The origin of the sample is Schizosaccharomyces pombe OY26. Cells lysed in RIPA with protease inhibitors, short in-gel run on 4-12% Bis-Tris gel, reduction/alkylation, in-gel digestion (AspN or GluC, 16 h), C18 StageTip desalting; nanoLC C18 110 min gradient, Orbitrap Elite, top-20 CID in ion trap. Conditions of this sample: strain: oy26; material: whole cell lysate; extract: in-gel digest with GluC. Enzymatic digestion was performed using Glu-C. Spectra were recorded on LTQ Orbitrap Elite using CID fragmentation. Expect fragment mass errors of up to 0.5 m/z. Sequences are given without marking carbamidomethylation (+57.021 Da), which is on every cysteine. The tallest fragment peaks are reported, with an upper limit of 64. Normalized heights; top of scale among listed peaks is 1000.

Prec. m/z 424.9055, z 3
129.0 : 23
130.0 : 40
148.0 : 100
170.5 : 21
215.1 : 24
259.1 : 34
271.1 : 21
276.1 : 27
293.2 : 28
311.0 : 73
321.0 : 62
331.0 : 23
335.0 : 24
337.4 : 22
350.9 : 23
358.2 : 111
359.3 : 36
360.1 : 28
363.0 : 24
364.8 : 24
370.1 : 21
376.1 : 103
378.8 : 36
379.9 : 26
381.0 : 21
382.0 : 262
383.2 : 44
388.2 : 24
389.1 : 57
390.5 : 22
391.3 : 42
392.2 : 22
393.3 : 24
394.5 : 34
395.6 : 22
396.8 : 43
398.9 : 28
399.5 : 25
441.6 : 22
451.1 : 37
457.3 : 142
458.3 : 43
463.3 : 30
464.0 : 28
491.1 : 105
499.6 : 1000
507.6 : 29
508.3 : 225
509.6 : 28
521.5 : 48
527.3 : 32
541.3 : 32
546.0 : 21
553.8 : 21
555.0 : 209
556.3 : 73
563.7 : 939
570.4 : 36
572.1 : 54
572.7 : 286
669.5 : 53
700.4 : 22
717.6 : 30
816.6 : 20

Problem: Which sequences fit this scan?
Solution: RNSVVLRGDKE
Confidence: firm, 99%

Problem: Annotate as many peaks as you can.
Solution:
y1 148.0
y2-NH3 259.1
b2 271.1
b3 358.2
b10^3 376.1
y3 391.3
b4 457.3
b9^2 499.6
b5 556.3
b10^2 563.7
b6 669.5
y7 816.6